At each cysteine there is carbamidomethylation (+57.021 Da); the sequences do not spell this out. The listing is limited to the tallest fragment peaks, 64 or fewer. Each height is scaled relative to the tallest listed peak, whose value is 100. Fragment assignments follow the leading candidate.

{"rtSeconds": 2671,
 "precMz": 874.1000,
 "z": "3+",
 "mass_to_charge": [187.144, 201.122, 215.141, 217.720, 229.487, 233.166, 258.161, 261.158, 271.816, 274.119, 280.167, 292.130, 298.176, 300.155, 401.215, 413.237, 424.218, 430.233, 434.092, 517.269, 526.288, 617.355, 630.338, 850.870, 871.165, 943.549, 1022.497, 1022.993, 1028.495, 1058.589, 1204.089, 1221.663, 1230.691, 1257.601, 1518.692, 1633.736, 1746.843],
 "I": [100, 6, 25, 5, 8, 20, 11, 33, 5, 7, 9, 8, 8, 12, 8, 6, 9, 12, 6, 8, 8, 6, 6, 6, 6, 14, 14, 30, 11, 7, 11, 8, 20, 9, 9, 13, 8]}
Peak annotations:
m/z 187.144: a2
m/z 201.122: internal SL
m/z 215.141: b2
m/z 261.158: y2
m/z 274.119: internal FGS-H2O
m/z 280.167: internal PSL-H2O
m/z 292.130: internal FGS
m/z 298.176: internal PSL
m/z 401.215: b4-H2O
m/z 424.218: y3
m/z 526.288: internal PSLLD
m/z 1022.497: y17^2
m/z 1022.993: y17^2 M+1
m/z 1028.495: y8
m/z 1518.692: y12
m/z 1633.736: y13
m/z 1746.843: y14
Putative peptide: TIFGSAPSLLDFDEVFDKDVYNK
P(correct): 90%
PTMs: none; Formula: C121H178N26O39; Theoretical neutral mass: 2619.2744 Da; Mass error: +1.4 ppm; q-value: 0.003; Order not fixed by the main ion series: T1-I2, F3-A6, P7-L9, F12-V15, F16-V20, N22-K23

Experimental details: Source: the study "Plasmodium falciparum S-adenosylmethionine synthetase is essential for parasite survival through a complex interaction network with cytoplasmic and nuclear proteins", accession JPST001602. Recorded for this sample: organism: Plasmodium falciparum; strain: NF54; extract: streptavidin pull-down of biotinylated proteins; method: nanoLC-MS/MS Orbitrap Exploris 480 DDA positive mode. Enzyme used for proteolysis: trypsin. Frag. method: HCD.